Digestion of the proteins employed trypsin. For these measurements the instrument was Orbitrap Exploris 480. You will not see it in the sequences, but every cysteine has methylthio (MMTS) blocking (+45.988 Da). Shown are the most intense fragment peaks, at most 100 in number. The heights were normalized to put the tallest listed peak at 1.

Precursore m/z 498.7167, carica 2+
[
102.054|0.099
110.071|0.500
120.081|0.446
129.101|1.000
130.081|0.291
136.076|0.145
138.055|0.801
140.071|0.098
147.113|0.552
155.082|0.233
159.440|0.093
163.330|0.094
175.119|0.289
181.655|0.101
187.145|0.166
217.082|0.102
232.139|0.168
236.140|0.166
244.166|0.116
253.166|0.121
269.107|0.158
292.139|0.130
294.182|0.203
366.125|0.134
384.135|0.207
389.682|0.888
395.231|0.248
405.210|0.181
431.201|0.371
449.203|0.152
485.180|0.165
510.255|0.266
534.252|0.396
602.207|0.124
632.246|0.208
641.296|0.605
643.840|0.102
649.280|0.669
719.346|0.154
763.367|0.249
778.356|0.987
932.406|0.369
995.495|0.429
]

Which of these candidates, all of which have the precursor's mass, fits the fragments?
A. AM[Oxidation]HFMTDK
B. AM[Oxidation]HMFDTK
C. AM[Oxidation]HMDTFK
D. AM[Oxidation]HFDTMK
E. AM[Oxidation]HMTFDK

Choose C, AM[Oxidation]HMDTFK.

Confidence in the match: near certain, 99%
Explained peaks: 110.071: immonium H | 120.081: immonium F | 129.101: y1-H2O | 147.113: y1 | 155.082: b2-CH4SO | 292.139: b3-CH4SO | 294.182: y2 | 384.135: internal HMD | 389.682: y6²⁺ | 395.231: y3 | 485.180: internal HMDT | 510.255: y4 | 602.207: b5 | 641.296: y5 | 778.356: y6